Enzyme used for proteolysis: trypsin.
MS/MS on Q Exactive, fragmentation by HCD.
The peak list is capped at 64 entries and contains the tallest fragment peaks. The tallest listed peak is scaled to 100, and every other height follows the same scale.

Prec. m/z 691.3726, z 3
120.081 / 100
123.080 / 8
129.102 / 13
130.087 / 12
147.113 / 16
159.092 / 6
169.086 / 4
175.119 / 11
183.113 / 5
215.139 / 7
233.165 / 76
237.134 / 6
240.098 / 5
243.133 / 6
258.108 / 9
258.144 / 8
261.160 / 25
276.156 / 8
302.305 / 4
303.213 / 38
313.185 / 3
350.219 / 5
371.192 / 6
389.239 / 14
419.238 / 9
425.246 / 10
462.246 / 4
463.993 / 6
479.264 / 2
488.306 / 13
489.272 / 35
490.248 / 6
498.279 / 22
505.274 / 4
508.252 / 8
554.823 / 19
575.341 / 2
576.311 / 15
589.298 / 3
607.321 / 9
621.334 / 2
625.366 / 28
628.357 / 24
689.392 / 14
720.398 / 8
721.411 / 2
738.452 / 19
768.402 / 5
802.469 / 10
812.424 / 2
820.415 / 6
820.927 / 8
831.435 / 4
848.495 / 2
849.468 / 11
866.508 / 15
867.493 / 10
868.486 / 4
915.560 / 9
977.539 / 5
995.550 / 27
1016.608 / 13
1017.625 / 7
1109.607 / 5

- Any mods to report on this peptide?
  No, nothing to report.

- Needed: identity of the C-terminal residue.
  Lysine, symbol K.

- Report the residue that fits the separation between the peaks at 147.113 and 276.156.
  Observed difference: 129.043. Matching residue: glutamate (E). Residue mass: 129.043.

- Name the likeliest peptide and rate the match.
  DNGNFRLFLEQIHVLEK
Reliability: probable, 90%

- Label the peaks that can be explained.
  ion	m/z
F immonium	120.081
y1-H2O	129.102
y1-NH3	130.087
y1	147.113
internal LE-CO	215.139
internal LF-CO	233.165
internal HV	237.134
internal EQ-H2O	240.098
internal LE	243.133
internal EQ	258.108
y2-H2O	258.144
internal LF	261.160
y2	276.156
y5²⁺	313.185
internal IHV	350.219
internal LEQ	371.192
y3	389.239
y7-NH3²⁺	425.246
internal HVLE	479.264
y4	488.306
y8-H2O²⁺	489.272
y8²⁺	498.279
internal EQIH	508.252
y9²⁺	554.823
y5	625.366
y10²⁺	628.357
y6	738.452
y7-H2O	848.495
y7	866.508
y8-H2O	977.539
y8	995.550

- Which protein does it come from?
  Major urinary protein 2 (Mup2, P11589), residues 52 to 68 (other genes whose proteins hold it: 2).

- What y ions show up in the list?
  y1, y2, y3, y4, y5, y6, y7, y8, y9 and y10.

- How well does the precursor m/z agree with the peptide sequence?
  The theoretical m/z is 691.3690, which gives an error of +5.3 ppm.

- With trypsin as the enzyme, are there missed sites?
  Missed cleavages: 1; C-terminal to R6.